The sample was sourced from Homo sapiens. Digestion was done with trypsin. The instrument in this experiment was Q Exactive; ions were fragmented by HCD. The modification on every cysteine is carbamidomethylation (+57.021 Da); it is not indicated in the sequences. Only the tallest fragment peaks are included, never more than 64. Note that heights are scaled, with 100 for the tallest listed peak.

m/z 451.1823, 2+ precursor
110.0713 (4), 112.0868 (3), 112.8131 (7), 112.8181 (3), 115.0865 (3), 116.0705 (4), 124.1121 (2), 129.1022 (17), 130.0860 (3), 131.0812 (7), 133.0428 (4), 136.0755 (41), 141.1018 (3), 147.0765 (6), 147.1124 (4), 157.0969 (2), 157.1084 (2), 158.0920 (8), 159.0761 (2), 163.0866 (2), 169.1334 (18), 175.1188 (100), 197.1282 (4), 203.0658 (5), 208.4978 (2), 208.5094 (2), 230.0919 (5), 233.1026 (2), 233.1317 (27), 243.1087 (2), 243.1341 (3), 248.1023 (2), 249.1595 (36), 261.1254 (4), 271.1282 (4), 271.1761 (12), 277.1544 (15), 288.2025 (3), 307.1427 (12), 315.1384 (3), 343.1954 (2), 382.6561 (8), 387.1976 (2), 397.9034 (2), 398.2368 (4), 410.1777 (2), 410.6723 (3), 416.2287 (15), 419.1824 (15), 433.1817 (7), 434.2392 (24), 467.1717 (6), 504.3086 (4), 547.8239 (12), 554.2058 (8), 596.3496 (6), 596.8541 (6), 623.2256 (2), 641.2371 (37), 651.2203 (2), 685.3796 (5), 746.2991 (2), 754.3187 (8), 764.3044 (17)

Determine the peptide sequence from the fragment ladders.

From precursor m/z 451.1823 and charge 2+, the neutral mass comes to 900.350 Da.

y ladder as read from the C-terminus, with water plus a proton (19.018) as the base:
y1 147.1124: +128.0946 = K
y2 307.1427: +160.0303 = C(+57.02)
y3 467.1717: +160.0290 = C(+57.02)
y4 554.2058: +87.0341 = S
y5 641.2371: +87.0313 = S
y6 754.3187: +113.0816 = L/I
Intact peptide (MH+) less the final y ion: 147.04 = M(+15.99)

Calculated mass 900.350 Da; matched peptide M[Oxidation]LSSCCK. Note that the steps do not separate L from I.

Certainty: high
Peak labels:
| m/z | ion |
|---|---|
| 129.1022 | y1-H2O |
| 130.0860 | y1-NH3 |
| 133.0428 | immonium C(cam) |
| 147.1124 | y1 |
| 197.1282 | b2-CH4SO |
| 233.1317 | a2 |
| 261.1254 | b2 |
| 307.1427 | y2 |
| 419.1824 | p-CH4SO^2+ |
| 467.1717 | y3 |
| 554.2058 | y4 |
| 623.2256 | y5-H2O |
| 641.2371 | y5 |
| 754.3187 | y6 |